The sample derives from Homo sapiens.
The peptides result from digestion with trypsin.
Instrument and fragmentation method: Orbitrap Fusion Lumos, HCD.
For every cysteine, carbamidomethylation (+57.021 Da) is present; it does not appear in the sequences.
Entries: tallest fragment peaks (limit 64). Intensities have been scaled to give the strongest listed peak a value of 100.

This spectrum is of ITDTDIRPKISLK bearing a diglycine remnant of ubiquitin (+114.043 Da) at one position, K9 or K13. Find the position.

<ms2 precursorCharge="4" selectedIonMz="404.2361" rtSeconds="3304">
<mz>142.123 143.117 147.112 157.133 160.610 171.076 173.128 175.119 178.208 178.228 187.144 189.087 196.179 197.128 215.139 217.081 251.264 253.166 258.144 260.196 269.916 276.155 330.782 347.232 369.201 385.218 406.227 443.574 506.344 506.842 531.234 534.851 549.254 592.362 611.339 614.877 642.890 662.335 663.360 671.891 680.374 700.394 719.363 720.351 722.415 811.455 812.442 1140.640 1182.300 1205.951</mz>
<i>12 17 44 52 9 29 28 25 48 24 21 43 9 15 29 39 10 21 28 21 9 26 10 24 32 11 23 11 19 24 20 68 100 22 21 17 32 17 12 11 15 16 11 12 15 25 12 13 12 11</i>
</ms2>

The site that agrees with y1 at 147.112, y2 at 260.196 and y3 at 347.232 is K9 and not K13. It sits on K9: ITDTDIRPK[GG]ISLK.

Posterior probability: 99%
Fragment ions: 147.112 y1, 260.196 y2, 347.232 y3, 534.851 y8²⁺, 592.362 y9²⁺, 642.890 y10²⁺, 700.394 y11²⁺, 215.139 b2, 197.128 b2-H2O, 187.144 a2, 385.218 int(DIR)